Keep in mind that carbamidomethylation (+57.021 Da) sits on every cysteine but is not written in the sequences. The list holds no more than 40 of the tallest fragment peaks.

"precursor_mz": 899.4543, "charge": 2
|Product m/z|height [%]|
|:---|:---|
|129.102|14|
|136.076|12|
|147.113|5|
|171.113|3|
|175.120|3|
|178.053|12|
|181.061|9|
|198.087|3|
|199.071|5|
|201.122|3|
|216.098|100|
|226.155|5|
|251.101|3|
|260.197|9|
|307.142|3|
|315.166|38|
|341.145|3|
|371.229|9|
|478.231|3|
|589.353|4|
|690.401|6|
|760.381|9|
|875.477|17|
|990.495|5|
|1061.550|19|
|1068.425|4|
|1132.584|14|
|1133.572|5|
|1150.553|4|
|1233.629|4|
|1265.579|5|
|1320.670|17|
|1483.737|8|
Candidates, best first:
  SQVYSTAADGQTTVEIK (confidence 90%)
Modified residues: none
Molecular formula: C76H124N20O30
Calculated mass: 1796.8792 Da
Backbone bonds with an ion: 12 of 16
Measured neutral mass: 1796.894 Da
Order not shown by the fragments: S1-Q2, G10-Q11, T13-E15
Fragment annotation:
b2 216.10
b3 315.17
y10 1061.55
y8 875.48
y13 1320.67
y1-H2O 129.10
y11 1132.58
imm. Y 136.08
y3-H2O 371.23
y2 260.20
y14 1483.74
y6 690.40
y9 990.50
b2-NH3 199.07
y1 147.11
y12 1233.63
y5 589.35
internal TV 201.12
internal YS 251.10
b4 478.23
b2-H2O 198.09

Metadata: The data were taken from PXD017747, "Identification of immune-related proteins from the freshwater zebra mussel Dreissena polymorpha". Organism: Dreissena polymorpha. Proteins were subjected to digestion with trypsin. These spectra were measured on Q Exactive HF.